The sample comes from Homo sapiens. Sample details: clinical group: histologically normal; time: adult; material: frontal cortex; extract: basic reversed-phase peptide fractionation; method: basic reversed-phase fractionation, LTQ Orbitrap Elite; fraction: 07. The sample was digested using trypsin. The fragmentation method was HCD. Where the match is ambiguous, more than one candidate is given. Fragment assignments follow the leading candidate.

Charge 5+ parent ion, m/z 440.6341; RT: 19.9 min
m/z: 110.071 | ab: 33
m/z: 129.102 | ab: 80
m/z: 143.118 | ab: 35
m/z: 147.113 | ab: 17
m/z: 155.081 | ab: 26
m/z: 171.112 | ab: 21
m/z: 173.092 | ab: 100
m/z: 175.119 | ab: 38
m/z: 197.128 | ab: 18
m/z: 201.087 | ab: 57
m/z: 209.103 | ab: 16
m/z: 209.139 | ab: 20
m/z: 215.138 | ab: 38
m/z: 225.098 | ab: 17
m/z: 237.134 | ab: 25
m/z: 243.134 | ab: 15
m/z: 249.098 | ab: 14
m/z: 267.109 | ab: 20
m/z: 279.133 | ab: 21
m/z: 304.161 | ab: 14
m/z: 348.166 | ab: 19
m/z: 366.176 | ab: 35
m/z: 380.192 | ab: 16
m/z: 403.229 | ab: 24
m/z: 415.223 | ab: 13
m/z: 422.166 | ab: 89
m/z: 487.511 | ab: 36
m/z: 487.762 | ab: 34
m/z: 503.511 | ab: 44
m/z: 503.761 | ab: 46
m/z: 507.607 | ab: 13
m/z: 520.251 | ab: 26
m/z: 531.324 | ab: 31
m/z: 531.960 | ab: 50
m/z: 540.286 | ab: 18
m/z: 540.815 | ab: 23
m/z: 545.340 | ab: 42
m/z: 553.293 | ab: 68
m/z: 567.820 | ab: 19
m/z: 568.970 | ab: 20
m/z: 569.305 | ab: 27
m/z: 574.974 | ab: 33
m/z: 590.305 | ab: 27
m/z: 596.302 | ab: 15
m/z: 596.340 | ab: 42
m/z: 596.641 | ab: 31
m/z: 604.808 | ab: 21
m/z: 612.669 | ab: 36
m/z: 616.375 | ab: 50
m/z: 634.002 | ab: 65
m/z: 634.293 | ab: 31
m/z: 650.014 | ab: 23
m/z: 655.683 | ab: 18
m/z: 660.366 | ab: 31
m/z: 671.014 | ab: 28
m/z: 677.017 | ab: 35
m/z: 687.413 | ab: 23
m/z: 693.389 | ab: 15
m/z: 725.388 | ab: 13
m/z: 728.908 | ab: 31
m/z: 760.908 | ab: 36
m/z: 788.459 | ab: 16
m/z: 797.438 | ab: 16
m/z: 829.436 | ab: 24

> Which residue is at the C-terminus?
R = arginine.

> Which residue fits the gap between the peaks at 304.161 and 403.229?
A residue mass of 99.068, that of valine (V), matches the observed gap of 99.068.

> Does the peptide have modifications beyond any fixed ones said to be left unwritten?
Yes, this peptide carries oxidation on M12.

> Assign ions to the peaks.
175.119 y1 +R | 304.161 y2 +E | 403.229 y3 +V | 531.324 y4 +K | 660.366 y5 +E | 788.459 y6 +K | 725.388 y11^2+ | 760.908 y12^2+ +A | 507.607 y12^3+ | 829.436 y13^2+ +H | 553.293 y13^3+ | 596.302 y14^3+ +E | 634.002 y15^3+ +I | 677.017 y16^3+ +E | 171.112 b2 +VA | 693.389 y11-CH4SO^2+ | 728.908 y12-CH4SO^2+ | 797.438 y13-CH4SO^2+ | 143.118 a2 | 380.192 int IEH | 110.071 immonium H | 596.641 y14^3+ iso1

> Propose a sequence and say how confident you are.
VAEIEHAEKEKM[+15.9949]KEKVER 0.99

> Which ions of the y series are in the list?
y1, y2, y3, y4, y5, y6, y11, y12, y13, y14, y15 and y16.